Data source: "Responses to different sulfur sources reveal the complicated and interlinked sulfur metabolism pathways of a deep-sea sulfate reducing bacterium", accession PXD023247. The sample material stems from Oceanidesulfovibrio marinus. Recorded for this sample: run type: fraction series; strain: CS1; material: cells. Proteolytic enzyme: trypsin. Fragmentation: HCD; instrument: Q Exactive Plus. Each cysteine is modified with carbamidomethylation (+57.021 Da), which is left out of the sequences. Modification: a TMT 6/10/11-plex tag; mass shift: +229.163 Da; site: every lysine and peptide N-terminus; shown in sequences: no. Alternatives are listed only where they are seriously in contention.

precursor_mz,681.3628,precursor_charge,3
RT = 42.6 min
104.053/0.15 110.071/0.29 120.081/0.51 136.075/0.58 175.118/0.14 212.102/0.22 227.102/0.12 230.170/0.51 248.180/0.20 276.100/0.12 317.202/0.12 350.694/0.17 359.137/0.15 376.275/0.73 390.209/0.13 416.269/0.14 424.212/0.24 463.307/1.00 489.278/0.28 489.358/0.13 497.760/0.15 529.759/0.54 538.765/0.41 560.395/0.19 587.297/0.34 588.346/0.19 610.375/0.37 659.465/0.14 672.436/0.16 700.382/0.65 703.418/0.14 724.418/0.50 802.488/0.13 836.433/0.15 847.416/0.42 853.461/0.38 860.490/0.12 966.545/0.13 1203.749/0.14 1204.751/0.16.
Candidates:
1. NDQLM[Oxidation]QTLENFSK - 0.99
Modifications: oxidation on M5; Chemical formula: C82[13C]8H146N20[15N]2O29S; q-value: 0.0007; Stretches of unproven order: N1-Q3, Q6-T7
Ions assigned:
- imm. M, 104.053
- imm. F, 120.081
- whole tag, 230.170
- internal M[Oxidation]Q, 276.100
- y1, 376.275
- y2, 463.307
- b3, 587.297
- y3, 610.375
- b4, 700.382
- y4, 724.418
- y5-NH3, 836.433
- b5, 847.416
- y5, 853.461
- y6, 966.545